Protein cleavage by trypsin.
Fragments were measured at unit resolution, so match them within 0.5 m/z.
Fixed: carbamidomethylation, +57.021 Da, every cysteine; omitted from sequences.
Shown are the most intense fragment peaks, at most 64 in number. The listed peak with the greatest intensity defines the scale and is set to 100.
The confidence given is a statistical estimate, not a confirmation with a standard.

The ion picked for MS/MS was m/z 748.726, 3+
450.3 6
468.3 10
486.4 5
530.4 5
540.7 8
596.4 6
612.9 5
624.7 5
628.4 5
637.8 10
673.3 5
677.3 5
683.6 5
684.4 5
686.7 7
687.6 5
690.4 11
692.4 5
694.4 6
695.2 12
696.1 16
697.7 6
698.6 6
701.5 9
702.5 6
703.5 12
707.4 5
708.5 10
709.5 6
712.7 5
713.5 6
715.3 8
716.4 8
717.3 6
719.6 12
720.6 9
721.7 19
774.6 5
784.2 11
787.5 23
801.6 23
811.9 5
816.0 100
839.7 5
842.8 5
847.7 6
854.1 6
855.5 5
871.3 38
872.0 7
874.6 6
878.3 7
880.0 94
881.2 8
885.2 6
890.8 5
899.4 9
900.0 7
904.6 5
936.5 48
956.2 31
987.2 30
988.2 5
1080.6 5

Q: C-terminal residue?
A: Residue: arginine (R).

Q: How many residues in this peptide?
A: It has 21 residues.

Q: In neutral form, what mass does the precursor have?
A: That works out to 2243.156 Da: (m/z − 1.00728) × 3.

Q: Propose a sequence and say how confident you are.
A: GTLTLQGDALSQADVNLKM(ox)PR, 0.99

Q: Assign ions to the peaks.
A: 637.8 -> y11++, 694.4 -> y12++, 787.5 -> y14++, 816.0 -> y15++, 880.0 -> y16++, 936.5 -> y17++, 696.1 -> y19+++, 468.3 -> b5-H2O, 596.4 -> b6-H2O, 784.2 -> b16-H2O++, 987.2 -> y18++ or b19++